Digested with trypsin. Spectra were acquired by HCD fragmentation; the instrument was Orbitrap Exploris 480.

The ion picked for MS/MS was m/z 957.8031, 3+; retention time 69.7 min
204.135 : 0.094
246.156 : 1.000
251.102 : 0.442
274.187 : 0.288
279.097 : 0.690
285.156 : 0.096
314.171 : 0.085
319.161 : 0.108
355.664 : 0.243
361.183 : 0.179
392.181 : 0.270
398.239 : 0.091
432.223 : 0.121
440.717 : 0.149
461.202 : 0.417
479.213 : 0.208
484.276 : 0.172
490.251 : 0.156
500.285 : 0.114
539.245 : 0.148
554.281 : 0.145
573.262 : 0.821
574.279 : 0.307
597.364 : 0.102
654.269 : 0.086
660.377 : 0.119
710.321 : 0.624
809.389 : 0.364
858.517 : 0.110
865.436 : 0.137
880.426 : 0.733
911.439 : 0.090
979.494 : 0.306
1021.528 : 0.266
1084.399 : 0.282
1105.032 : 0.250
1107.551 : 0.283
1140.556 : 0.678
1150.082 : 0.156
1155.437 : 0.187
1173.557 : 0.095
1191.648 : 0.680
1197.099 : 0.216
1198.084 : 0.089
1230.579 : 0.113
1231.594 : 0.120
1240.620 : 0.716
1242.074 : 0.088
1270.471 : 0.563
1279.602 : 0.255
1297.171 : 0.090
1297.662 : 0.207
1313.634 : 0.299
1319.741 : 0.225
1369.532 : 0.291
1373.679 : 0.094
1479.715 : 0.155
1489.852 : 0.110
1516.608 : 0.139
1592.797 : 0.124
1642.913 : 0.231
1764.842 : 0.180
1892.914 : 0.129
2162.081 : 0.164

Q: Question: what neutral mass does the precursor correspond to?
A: Mass (neutral) 2870.387 Da, computed as (m/z − 1.00728) × 3.

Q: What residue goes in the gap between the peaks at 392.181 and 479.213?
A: The residue matching the gap of 87.032 is serine (S), residue mass 87.032.

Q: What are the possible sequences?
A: DYISIATTRPETMLGDGAVAVHPDDAR (prob. 99%)

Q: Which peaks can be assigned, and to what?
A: {"y2": 246.156, "a2": 251.102, "b2": 279.097, "y6 2+": 355.664, "y3": 361.183, "b3": 392.181, "y8 2+": 440.717, "b4-H2O": 461.202, "b4": 479.213, "y9 2+": 490.251, "y11 2+": 554.281, "y5": 573.262, "y6": 710.321, "y7": 809.389, "b8": 865.436, "y8": 880.426, "b17 2+": 911.439, "y9": 979.494, "b9": 1021.528, "y21 2+": 1105.032, "y11": 1107.551, "y22 2+": 1140.556, "b22 2+": 1150.082, "y23 2+": 1197.099, "y24 2+": 1240.620, "y13": 1279.602, "b25 2+": 1313.634, "b13": 1479.715, "b14": 1592.797, "b16": 1764.842, "b18": 1892.914, "b21": 2162.081}
Probable second peptide in the scan: IGLNFVDAGDEEDGYDGK/2 at m/z 957.42, with y2 204.135, y3 319.161, b4 398.239, y5 539.245, y6 654.269, y10 1084.399, y11 1155.437, y12 1270.471, y13 1369.532, y14 1516.608